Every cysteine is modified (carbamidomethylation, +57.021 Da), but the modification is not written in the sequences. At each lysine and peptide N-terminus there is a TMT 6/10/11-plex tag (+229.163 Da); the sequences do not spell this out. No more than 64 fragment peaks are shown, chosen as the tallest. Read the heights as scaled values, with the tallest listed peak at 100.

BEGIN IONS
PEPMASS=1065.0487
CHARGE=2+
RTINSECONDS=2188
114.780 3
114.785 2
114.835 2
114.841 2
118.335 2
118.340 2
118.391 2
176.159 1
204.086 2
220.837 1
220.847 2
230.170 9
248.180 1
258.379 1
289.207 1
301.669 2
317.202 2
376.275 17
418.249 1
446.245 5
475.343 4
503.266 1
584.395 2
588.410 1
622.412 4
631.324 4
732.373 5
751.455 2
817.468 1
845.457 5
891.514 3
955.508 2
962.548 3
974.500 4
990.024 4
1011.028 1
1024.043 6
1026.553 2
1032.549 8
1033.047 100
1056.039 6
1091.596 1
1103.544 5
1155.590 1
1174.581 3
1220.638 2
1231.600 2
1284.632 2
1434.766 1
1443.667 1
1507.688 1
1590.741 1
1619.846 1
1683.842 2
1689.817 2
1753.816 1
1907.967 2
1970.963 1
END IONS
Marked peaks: whole tag at 230.17, a1 at 289.21, b1 at 317.20, y1 at 376.28, a2 at 418.25, b2 at 446.25, y2 at 475.34, b3 at 503.27, y3 at 622.41, b4 at 631.32, b5 at 732.37, y4 at 751.46, b6 at 845.46, y6-CH4SO at 891.51, y6 at 955.51, y7-CH4SO at 962.55, b7 at 974.50, y7 at 1026.55, prec-CH4SO++ at 1033.05, prec-H2O++ at 1056.04, y8-CH4SO at 1091.60, b8 at 1103.54, y8 at 1155.59, b9 at 1174.58, y9-CH4SO at 1220.64, b10 at 1231.60, y9 at 1284.63, y11-CH4SO at 1434.77, b12 at 1507.69, b13-CH4SO at 1590.74, y13-CH4SO at 1619.85, y13 at 1683.84, b14-CH4SO at 1689.82, b14 at 1753.82
Best candidate: SEGQTIEEAGM[Oxidation]EFVK 99%
Elemental formula: C86[13C]8H151N19[15N]2O32S
Theoretical neutral mass: 2128.0764 Da
Error: +3.0 ppm
Explained intensity: 80%
Bond coverage: 14 of 14
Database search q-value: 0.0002
Protein: Oxidoreductase (DQK91_10765, A0A6P1ZH03)
Taxon: Oceanidesulfovibrio marinus
Precursor neutral mass: 2128.083 Da
Residues the ladder does not order: none

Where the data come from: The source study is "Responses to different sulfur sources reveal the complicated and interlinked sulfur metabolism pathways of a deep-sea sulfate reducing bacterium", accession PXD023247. The sample was sourced from Oceanidesulfovibrio marinus. Sample details: run type: fraction series; strain: CS1; material: cells. The peptides result from digestion with trypsin. Tandem mass spectra were obtained on Q Exactive Plus by means of HCD fragmentation.